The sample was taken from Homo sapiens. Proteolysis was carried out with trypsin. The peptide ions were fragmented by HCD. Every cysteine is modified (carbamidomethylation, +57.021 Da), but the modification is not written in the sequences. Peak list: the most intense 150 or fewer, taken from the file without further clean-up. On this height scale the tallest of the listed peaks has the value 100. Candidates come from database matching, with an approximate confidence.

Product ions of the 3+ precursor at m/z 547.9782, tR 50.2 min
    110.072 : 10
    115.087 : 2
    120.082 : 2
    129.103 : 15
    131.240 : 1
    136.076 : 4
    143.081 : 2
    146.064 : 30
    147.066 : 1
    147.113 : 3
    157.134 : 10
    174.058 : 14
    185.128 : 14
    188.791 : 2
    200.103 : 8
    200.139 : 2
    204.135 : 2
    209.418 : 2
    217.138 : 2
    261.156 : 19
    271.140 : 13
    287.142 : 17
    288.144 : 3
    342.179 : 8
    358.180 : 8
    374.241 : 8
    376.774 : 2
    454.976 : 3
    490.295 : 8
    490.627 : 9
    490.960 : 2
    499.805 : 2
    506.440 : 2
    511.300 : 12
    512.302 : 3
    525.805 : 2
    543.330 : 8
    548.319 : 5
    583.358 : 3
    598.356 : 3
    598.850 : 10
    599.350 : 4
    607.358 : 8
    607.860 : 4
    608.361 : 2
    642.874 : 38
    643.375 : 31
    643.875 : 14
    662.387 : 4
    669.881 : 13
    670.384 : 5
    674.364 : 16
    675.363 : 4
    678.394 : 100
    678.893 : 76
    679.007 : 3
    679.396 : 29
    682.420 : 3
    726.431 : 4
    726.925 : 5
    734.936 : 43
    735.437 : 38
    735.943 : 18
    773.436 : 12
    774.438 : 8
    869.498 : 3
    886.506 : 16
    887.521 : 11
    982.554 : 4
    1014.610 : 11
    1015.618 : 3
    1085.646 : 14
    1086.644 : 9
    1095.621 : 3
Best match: (ac)-MIAAQAKLVYHLNK (very high, 99%)
Elemental formula: C75H124N20O19S
Calculated mass: 1640.9072 Da
Backbone bonds with an ion: 13 of 13
From protein: Putative nucleotidyltransferase MAB21L1 (MAB21L1, Q13394)
Measured neutral mass: 1640.913 Da
Residues the ladder does not order: none
Identified fragments:
- 110.072: imm(H)
- 115.087: internal AA-CO
- 129.103: y1-H2O
- 136.076: imm(Y)
- 143.081: internal AA
- 146.064: a1
- 147.066: a1 M+1
- 147.113: y1
- 157.134: internal IA-CO
- 174.058: b1
- 185.128: internal IA
- 200.103: internal AQ
- 200.139: internal AK
- 261.156: y2
- 271.140: internal AAQ
- 287.142: b2
- 288.144: b2 M+1
- 342.179: internal AAQA
- 358.180: b3
- 374.241: y3
- 490.295: y13+++
- 490.627: y13+++ M+1
- 490.960: y13+++ M+2
- 511.300: y4
- 512.302: y4 M+1
- 543.330: y9++
- 598.850: y10-NH3++
- 599.350: y10-NH3++ M+1
- 607.358: y10++
- 607.860: y10++ M+1
- 608.361: y10++ M+2
- 642.874: y11++
- 643.375: y11++ M+1
- 643.875: y11++ M+2
- 669.881: y12-NH3++
- 670.384: y12-NH3++ M+1
- 674.364: y5
- 675.363: y5 M+1
- 678.394: y12++
- 678.893: y12++ M+1
- 679.396: y12++ M+2
- 726.431: y13-NH3++
- 734.936: y13++
- 735.437: y13++ M+1
- 735.943: y13++ M+2
- 773.436: y6
- 774.438: y6 M+1
- 869.498: b8
- 886.506: y7
- 1014.610: y8
- 1015.618: y8 M+1
- 1085.646: y9
- 1086.644: y9 M+1